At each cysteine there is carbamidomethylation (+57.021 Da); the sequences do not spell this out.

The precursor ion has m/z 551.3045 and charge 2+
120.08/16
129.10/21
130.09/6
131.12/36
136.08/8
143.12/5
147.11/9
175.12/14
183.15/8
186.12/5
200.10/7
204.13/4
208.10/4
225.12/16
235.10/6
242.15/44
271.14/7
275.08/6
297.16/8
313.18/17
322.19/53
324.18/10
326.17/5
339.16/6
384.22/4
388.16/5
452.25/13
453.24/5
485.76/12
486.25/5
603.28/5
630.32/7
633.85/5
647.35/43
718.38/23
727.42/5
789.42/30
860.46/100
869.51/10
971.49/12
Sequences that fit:
  IQAAAPIDFR	confident
Modified residues: none
Molecular formula: C50H80N14O14
Mass error: -3.1 ppm
Observed mass: 1100.594 Da
Labelled peaks: imm(F) 120.08; y1 175.12; QA internal 200.10; b2-NH3 225.12; b2 242.15; QAA internal 271.14; b3 313.18; y2 322.19; y5^2+ 324.18; PID internal 326.17; b4 384.22; y9-H2O^2+ 485.76; y9-NH3^2+ 486.25; y5-NH3 630.32; y5 647.35; y6 718.38; y7 789.42; y8 860.46; y9-NH3 971.49

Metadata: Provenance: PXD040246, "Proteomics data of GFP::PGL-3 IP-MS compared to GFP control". Sample organism: Caenorhabditis elegans. Sample details: material: embryos; treatment: heat stress (26 °C); extract: GFP-Trap immunoprecipitation. Proteins were proteolysed with trypsin. Precursors were fragmented using HCD; instrument: Orbitrap Exploris 480.